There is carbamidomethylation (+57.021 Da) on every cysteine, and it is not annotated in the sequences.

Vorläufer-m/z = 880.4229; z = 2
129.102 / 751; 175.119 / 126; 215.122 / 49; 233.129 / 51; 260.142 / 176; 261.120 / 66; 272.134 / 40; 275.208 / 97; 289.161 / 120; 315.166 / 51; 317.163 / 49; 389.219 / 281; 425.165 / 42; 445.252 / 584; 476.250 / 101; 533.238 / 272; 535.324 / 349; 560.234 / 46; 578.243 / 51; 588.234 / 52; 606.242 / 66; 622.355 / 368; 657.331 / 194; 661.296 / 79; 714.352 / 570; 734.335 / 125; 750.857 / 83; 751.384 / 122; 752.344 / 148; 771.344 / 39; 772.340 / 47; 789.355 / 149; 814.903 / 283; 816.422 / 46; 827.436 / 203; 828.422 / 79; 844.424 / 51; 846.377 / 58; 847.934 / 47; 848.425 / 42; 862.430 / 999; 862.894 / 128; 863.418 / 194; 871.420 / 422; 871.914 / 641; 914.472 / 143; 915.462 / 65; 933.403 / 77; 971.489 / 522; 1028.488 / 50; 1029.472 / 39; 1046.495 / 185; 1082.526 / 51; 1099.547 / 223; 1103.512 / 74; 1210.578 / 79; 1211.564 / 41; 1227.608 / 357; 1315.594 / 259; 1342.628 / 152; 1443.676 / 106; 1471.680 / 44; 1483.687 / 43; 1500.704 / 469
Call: MKGTDQQGSLGPDGVNR
Match confidence: 0.99
Molecular formula: C70H118N24O27S; Calculated monoisotopic mass: 1758.8319 Da; Share of listed intensity explained: 61%; Precursor neutral mass: 1758.831 Da
Ions assigned: y1 at 175.119, b2 at 260.142, y2-NH3 at 272.134, y2 at 289.161, GSLG internal at 315.166, b3 at 317.163, y4 at 445.252, b5 at 533.238, y6 at 657.331, b6 at 661.296, y7 at 714.352, y15^2 at 750.857, b7-H2O at 771.344, b7 at 789.355, y16^2 at 814.903, y8 at 827.436, b8 at 846.377, prec-H2O^2 at 871.420, prec-NH3^2 at 871.914, y9 at 914.472, b9 at 933.403, y10 at 971.489, b10-H2O at 1028.488, b10-NH3 at 1029.472, b10 at 1046.495, y11-NH3 at 1082.526, y11 at 1099.547, b11 at 1103.512, y12-NH3 at 1210.578, y12 at 1227.608, b13 at 1315.594, y13 at 1342.628, y14 at 1443.676, b15 at 1471.680, y15-NH3 at 1483.687, y15 at 1500.704

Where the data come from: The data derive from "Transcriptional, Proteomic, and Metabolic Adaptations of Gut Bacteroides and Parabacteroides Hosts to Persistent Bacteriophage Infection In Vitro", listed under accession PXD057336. The digestion used trypsin. Spectra were acquired by HCD fragmentation; the instrument was Orbitrap Exploris 480.